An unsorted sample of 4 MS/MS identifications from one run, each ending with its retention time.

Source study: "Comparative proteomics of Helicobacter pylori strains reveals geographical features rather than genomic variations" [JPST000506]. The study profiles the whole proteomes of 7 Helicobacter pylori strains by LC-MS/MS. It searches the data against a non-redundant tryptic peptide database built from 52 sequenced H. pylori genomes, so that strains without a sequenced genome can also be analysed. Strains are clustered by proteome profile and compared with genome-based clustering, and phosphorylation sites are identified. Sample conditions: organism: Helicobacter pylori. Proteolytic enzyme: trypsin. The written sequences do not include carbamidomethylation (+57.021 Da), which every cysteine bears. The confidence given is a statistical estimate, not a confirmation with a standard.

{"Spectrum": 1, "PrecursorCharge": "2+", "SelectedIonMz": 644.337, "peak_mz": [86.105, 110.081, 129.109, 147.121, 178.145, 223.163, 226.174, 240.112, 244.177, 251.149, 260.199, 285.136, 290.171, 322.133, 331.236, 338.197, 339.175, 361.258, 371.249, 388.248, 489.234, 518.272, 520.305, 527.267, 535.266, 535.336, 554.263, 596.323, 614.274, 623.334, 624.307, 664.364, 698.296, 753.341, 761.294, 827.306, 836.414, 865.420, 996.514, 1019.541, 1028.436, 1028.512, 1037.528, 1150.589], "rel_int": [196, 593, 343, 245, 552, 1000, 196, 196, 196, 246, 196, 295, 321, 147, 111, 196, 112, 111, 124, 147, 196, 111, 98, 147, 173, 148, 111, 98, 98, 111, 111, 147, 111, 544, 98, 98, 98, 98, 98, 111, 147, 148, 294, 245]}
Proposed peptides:
1) HISNTAEFGAIK: confident, 99%
Identified fragments:
b(7)	753.341
y(10)	1037.528
b(2)	251.149
y(11)	1150.589
y(2)	260.199
b(5)-H2O	535.266
y(4)	388.248
y(6)	664.364
y(3)	331.236
b(6)	624.307
Recorded at 62.6 min

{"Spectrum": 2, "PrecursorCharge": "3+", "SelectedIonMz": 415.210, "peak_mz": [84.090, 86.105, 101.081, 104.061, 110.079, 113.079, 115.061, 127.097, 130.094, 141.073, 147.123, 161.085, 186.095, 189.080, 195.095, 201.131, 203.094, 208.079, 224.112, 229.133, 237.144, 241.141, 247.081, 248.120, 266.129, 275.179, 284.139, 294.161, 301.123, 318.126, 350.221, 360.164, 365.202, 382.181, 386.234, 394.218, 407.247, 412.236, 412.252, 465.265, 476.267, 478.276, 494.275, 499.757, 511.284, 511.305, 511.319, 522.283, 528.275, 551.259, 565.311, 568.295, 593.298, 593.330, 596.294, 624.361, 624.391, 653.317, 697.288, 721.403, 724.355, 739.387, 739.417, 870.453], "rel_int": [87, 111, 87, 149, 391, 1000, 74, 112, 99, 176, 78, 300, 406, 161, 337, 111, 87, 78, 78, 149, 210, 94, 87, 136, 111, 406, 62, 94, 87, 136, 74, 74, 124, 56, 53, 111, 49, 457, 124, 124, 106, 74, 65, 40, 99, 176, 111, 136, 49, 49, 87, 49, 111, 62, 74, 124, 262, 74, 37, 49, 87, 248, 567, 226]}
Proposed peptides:
1) GMGGAMDLVHGAK: confident, 99%
Identified fragments:
y(7)	739.417
y(4)	412.236
y(6)	624.391
y(8)	870.453
y(5)	511.305
y(5)-NH3	494.275
y(11)++	528.275
y(7)-H2O	721.403
Recorded at 94.5 min

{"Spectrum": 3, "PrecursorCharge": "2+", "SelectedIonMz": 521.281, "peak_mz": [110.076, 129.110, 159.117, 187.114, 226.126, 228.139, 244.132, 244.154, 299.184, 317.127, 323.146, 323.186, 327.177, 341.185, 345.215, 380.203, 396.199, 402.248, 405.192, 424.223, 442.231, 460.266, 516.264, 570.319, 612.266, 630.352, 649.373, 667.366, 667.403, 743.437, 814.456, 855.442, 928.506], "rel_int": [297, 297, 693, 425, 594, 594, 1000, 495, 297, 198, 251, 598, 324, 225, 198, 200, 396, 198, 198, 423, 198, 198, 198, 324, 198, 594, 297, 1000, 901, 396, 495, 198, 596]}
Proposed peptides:
1) SVGMPPQTPK: confident, 99%
Identified fragments:
b(3)	244.132
y(6)	667.366
int PPQT	424.223
y(5)	570.319
y(6)-H2O	649.373
y(3)	345.215
y(8)	855.442
Recorded at 23.9 min

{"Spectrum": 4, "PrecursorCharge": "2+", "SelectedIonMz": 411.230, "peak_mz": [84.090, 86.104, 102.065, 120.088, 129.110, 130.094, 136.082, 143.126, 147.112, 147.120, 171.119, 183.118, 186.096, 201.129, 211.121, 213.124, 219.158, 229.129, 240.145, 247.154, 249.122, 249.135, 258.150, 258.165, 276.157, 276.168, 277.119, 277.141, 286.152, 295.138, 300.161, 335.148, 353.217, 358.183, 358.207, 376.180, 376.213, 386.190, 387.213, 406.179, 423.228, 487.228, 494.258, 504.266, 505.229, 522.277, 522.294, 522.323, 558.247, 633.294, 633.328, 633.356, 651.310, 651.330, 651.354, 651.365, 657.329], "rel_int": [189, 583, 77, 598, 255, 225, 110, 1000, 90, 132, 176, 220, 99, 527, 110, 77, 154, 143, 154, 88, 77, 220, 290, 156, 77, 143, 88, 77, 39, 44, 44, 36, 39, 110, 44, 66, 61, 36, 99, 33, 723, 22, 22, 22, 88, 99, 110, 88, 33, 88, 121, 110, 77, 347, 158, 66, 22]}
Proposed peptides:
1) GIEVFEK: confident, 98%
Identified fragments:
y(3)	423.228
y(5)	651.330
y(2)-H2O	258.150
y(5)-H2O	633.328
y(4)	522.294
y(1)	147.112
int EVFE	505.229
y(2)	276.157
b(3)	300.161
b(6)-H2O	657.329
Recorded at 84.5 min